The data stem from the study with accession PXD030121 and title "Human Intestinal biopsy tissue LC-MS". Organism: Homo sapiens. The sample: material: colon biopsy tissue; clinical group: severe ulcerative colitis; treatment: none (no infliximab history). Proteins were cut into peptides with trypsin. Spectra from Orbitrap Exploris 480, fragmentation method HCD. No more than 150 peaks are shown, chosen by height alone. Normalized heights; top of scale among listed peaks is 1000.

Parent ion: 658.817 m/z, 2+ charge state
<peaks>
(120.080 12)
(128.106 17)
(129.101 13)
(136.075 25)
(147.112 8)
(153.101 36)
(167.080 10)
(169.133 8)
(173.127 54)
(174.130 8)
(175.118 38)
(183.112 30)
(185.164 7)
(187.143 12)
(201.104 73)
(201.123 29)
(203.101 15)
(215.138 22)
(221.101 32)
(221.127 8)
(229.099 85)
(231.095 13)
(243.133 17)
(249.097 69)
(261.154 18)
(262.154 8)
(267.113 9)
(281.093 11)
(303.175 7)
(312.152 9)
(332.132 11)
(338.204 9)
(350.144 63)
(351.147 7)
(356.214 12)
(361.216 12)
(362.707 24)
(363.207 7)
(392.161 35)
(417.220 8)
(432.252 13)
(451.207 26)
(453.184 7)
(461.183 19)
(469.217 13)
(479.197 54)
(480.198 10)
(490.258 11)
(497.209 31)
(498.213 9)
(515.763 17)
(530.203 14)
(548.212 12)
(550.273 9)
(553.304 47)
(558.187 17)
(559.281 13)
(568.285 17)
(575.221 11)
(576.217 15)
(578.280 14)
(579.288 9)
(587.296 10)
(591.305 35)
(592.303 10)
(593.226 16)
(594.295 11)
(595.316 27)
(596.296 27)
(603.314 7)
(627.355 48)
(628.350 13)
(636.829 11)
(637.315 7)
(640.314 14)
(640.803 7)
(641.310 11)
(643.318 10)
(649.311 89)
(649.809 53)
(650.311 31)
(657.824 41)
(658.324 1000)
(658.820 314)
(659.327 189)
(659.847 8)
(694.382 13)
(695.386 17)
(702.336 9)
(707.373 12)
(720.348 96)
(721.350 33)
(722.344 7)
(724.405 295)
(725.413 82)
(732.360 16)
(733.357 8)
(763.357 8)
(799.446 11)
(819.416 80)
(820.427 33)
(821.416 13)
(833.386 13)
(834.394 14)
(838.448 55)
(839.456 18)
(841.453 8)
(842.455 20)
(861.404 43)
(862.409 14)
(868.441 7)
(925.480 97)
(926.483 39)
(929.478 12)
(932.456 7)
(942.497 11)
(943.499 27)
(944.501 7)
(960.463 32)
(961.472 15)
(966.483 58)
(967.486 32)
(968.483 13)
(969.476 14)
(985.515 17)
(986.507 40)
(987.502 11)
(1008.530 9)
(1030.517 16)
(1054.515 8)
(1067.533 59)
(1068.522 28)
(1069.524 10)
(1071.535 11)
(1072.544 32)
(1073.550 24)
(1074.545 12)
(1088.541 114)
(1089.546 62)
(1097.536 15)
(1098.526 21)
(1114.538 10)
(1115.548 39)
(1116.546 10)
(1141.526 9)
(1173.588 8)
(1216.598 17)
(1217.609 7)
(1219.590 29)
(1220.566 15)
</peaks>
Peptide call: PMYSNPPLNGAR, probable
Modified residues: none
Explained intensity: 34%
Bond coverage: 9 of 11
Protein: Aspartate aminotransferase, mitochondrial (GOT2, P00505)
Organism: Homo sapiens
Neutral mass: 1315.619 Da
Order not fixed by the main ion series: P7-L8, G10-A11
What each peak is:
136.075 imm(Y)
175.118 y1
201.104 a2
229.099 b2
303.175 y3
362.707 y7(2+)
363.207 y7(2+) isotope
392.161 b3
417.220 y4
461.183 b4-H2O
479.197 b4
480.198 b4 isotope
575.221 b5-H2O
627.355 y6
658.820 precursor(2+)
659.327 precursor(2+) isotope
707.373 y7-NH3
724.405 y7
725.413 y7 isotope
821.416 y8-NH3
838.448 y8
839.456 y8 isotope
925.480 y9
926.483 y9 isotope
1088.541 y10
1089.546 y10 isotope
1219.590 y11